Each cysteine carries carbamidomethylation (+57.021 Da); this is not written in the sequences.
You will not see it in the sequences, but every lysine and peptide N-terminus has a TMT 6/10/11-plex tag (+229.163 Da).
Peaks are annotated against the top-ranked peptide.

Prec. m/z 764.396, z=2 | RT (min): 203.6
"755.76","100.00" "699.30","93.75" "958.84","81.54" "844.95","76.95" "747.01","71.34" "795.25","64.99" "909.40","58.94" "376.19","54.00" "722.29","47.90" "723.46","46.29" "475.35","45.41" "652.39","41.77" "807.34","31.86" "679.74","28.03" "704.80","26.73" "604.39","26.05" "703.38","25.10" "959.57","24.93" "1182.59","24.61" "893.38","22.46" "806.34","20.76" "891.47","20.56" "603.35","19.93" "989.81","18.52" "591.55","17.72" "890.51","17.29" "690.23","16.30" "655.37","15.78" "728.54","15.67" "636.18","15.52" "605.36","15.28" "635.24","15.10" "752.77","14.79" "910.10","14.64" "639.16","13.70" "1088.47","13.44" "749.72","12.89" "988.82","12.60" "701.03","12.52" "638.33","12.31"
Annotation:
y(6)	638.33
y(8) +PA	806.34
y(9) +S	893.38
b(3) +EYL	635.24
b(4) +S	722.29
b(6) +PA	890.51
b(7)-H2O	959.57
p-H2O++	755.76
Peptide call: EYLSPASGFQSL
Confidence in the match: 70%
Neutral mass: 1526.777 Da

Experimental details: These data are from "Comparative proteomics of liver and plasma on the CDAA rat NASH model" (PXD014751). In terms of species, the sample is from Rattus norvegicus. Sample details: strain: Han Wistar (RjHan:WI); time: 12 weeks on diet; diet: CDAA and CSAA animals mixed in one TMT plex. The digestion used trypsin. Instrument: Orbitrap Fusion Lumos; fragmentation: CID. Fragment masses are of low resolution, good to about 0.5 m/z.